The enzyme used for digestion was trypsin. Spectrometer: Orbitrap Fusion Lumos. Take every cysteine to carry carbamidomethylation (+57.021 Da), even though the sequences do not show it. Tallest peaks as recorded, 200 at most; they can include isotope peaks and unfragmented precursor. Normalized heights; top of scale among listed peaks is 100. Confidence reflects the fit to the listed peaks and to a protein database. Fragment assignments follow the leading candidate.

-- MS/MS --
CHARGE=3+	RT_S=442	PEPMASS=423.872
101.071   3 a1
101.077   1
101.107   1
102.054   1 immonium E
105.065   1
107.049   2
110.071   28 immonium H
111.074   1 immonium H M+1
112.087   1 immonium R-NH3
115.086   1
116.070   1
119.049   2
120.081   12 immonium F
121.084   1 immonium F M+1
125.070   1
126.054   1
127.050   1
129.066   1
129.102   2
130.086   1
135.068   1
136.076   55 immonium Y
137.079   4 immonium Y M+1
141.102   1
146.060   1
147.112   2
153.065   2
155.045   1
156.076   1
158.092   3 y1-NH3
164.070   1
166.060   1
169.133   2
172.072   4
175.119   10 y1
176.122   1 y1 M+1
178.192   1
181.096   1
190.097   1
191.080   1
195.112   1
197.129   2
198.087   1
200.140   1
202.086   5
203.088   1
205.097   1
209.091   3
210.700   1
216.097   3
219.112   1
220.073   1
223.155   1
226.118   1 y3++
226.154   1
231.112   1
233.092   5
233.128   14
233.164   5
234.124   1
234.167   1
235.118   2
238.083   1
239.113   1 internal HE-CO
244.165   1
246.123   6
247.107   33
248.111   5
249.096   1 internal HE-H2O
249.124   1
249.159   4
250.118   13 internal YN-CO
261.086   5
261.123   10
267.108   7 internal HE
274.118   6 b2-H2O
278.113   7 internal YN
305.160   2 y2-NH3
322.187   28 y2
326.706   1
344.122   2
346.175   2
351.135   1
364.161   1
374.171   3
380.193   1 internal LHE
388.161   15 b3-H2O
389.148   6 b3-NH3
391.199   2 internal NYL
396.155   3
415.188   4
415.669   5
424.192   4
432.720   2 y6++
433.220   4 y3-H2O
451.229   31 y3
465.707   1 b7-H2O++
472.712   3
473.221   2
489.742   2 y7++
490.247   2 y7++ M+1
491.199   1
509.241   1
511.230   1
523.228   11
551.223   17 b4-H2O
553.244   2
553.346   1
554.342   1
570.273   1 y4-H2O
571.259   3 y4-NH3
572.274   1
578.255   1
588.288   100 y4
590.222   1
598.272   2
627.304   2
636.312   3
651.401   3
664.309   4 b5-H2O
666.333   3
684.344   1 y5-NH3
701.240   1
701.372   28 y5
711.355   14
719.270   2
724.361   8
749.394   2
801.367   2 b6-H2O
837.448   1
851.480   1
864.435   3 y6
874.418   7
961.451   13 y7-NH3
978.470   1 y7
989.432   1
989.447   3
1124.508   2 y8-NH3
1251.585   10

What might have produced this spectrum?
QYNYLHEFR
Certainty: high
Could also be: none

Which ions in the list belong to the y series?
y1, y2, y3, y4, y5, y6 and y7.

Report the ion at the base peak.
Identity of m/z 588.288: y4 - the last 4 residues (HEFR), charge 1+.

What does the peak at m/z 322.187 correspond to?
Identity of m/z 322.187: y2 - the last 2 residues (FR), charge 1+.